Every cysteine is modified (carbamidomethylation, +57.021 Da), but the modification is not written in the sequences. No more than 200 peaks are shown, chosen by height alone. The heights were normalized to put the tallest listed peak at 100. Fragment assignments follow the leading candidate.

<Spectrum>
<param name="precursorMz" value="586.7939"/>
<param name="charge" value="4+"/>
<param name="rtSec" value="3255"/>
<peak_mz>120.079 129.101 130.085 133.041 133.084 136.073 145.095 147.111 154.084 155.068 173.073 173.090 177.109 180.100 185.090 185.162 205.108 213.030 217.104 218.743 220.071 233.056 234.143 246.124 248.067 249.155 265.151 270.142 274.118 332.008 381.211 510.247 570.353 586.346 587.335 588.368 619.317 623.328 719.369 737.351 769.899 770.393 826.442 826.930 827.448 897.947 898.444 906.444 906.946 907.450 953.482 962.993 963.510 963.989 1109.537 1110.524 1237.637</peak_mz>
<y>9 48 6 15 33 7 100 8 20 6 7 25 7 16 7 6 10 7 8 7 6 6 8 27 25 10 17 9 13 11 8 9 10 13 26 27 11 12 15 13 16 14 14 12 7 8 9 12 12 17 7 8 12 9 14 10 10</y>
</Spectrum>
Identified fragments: 147.111 (y1), 234.143 (y2), 381.211 (y3), 510.247 (y4), 623.328 (y5), 1109.537 (y9), 1237.637 (y10), 619.317 (y10²⁺), 719.369 (y12²⁺), 769.899 (y13²⁺), 826.442 (y14²⁺), 906.444 (y15²⁺), 962.993 (y16²⁺), 173.090 (b2), 129.101 (y1-H2O), 130.085 (y1-NH3), 897.947 (y15-NH3²⁺), 145.095 (a2), 120.079 (imm F), 133.041 (imm C(cam)), 898.444 (y15-NH3²⁺+i), 906.946 (y15²⁺+i), 907.450 (y15²⁺+2i)
Candidates:
  TASCLCLTTVKNEDKLEFSK (prob. 0.99)
Theoretical neutral mass: 2343.1450 Da; Share of listed intensity explained: 48%; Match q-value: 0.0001; Precursor neutral mass: 2343.146 Da; Residues the ladder does not order: T1-A2, S3-C4, T9-V10, N12-K15

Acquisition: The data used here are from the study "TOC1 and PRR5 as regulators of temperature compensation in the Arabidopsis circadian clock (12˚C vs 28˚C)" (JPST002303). Sample from Arabidopsis thaliana. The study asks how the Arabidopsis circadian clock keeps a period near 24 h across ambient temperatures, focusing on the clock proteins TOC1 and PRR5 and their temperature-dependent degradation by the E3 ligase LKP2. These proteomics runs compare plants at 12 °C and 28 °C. Protein digestion was performed with trypsin. Acquisition: HCD on Orbitrap Exploris 480.